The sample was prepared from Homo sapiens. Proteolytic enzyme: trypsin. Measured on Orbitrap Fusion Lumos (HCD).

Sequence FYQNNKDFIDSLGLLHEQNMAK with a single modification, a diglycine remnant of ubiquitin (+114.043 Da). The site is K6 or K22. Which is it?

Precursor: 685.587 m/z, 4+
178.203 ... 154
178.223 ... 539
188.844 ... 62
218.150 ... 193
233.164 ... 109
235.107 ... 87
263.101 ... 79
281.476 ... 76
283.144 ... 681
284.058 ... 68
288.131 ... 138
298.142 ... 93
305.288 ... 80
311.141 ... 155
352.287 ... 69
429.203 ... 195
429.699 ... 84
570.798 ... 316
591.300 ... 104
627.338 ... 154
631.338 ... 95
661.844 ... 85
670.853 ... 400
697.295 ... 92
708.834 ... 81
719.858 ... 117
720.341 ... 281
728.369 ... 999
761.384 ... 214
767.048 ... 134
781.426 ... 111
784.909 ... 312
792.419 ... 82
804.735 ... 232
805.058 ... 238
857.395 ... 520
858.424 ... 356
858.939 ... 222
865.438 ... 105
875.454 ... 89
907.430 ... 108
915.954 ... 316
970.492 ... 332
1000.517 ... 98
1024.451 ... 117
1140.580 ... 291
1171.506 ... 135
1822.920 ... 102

Judged by y12^2 at 670.853, y13^2 at 728.369 and y7 at 857.395, the fit is to K6 and not to K22. The peptide is FYQNNK[GG]DFIDSLGLLHEQNMAK, with the modification on K6.

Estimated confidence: 99%
Fragment matches: 728.369 = y13^2, 283.144 = a2, 857.395 = y7, 670.853 = y12^2, 970.492 = y8, 570.798 = y10^2, 915.954 = y16^2, 784.909 = y14^2, 1140.580 = y10, 720.341 = y6, 429.203 = y7^2, 218.150 = y2, 311.141 = b2, 627.338 = y11^2, 1171.506 = b8, 719.858 = y13-NH3^2, 1024.451 = b7, 907.430 = y16-NH3^2, 591.300 = y5, 661.844 = y12-H2O^2